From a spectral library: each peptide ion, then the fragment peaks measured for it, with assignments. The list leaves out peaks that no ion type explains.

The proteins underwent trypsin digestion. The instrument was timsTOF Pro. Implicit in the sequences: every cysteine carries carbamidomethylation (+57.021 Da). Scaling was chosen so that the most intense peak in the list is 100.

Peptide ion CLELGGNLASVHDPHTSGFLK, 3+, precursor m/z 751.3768
246.125 16 a2
274.121 14 b2
375.168 2 a3
403.162 38 b3
439.189 3 int. SVHD
488.254 2 a4
498.238 4 b4-H2O
516.245 9 b4
551.314 6 y5
652.361 10 y6
662.828 3 y12^2
744.336 2 b7
771.413 2 y7-H2O
789.423 3 y7
811.916 5 y15^2
857.414 2 b8
859.940 2 y17-H2O^2
860.428 7 y17-NH3^2
886.476 51 y8
1001.502 7 y9
1138.555 15 y10
1324.652 3 y12
1348.610 4 b13-H2O
1395.714 4 y13
1508.782 10 y14
1622.817 10 y15
1679.842 26 y16
1701.786 12 b16
1736.864 99 y17
1831.949 6 y18-H2O
1849.949 69 y18
1960.979 36 y19-H2O
1978.994 100 y19
2074.067 4 y20-H2O
2106.014 4 b20
2252.106 27 parent
Estimated confidence: very strong